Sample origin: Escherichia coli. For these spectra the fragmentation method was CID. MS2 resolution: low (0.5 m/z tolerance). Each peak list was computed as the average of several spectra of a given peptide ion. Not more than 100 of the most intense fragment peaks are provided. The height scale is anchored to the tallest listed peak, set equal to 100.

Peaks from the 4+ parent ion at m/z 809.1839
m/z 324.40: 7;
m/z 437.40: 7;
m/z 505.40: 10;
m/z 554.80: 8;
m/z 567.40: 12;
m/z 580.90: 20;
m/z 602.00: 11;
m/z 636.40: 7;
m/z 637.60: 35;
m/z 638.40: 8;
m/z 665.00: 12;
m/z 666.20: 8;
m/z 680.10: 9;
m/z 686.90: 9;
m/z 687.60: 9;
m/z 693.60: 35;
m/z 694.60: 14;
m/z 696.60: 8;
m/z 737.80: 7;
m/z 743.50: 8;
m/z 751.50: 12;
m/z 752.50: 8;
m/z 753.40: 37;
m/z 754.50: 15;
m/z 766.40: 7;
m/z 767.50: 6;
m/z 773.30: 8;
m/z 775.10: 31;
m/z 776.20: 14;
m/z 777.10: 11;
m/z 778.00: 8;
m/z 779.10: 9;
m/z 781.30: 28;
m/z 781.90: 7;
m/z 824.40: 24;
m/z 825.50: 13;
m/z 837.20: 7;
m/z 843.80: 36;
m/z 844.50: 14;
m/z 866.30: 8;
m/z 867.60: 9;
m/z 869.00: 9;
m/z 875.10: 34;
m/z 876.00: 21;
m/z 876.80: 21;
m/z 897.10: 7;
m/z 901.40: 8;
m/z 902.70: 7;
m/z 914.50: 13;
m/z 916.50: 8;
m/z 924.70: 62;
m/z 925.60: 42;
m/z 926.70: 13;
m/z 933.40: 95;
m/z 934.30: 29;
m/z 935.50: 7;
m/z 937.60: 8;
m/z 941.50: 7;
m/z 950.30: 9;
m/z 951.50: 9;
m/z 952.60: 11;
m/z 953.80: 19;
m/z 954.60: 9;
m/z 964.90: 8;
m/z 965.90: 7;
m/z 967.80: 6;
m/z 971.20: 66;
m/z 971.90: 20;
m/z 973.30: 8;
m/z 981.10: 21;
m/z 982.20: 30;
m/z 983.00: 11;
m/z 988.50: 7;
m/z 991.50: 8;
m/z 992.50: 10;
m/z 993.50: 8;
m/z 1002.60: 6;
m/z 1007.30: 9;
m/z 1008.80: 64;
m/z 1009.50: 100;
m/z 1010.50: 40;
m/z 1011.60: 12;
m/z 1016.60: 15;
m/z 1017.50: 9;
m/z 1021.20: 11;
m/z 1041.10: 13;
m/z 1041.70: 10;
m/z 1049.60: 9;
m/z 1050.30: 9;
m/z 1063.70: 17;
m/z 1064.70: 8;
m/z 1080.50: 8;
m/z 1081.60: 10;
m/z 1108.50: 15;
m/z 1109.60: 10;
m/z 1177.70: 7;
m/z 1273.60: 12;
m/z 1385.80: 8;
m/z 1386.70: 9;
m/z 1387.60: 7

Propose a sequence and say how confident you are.
- LPIIGIC(+57.02)LGHQAIVEAYGGYVGQAGEILHGK (99%)

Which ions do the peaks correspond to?
437.40: b(4), 505.40: y(10)^2, 554.80: y(11)^2, 567.40: y(5), 602.00: b(11)^2, 636.40: y(12)^2, 637.60: b(12)^2, 665.00: y(13)^2, 693.60: y(14)^2 or b(13)^2, 743.50: b(14)^2, 753.40: y(7), 754.50: y(7) isotope, 775.10: y(15)^2, 824.40: y(8), 825.50: y(8) isotope, 843.80: b(16)^2, 875.10: y(17)^2, 924.70: y(18)^2, 933.40: y(27)^3, 937.60: b(9), 952.60: y(9), 953.80: b(18)^2, 971.20: y(28)^3, 981.10: y(19)^2, 982.20: b(19)^2, 991.50: y(10)-18, 992.50: y(10)-17, 993.50: y(10)-17 isotope, 1008.80: y(29)^3, 1009.50: y(10), 1010.50: y(10) isotope, 1016.60: y(20)^2, 1041.10: y(30)^3, 1063.70: b(20)^2, 1080.50: y(21)^2, 1108.50: y(11), 1109.60: y(11) isotope, 1177.70: y(23)^2, 1273.60: b(12), 1385.80: y(14), 1386.70: b(13), 1387.60: b(13) isotope

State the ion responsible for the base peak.
The ion y(10) gives the peak at m/z 1009.50; it corresponds to the last 10 residues (GQAGEILHGK), charge 1+.

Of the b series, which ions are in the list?
b4, b9, b11, b12, b13, b14, b16, b18, b19 and b20.

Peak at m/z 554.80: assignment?
m/z 554.80 is due to y(11)^2, that is, the last 11 residues (VGQAGEILHGK), charge 2+.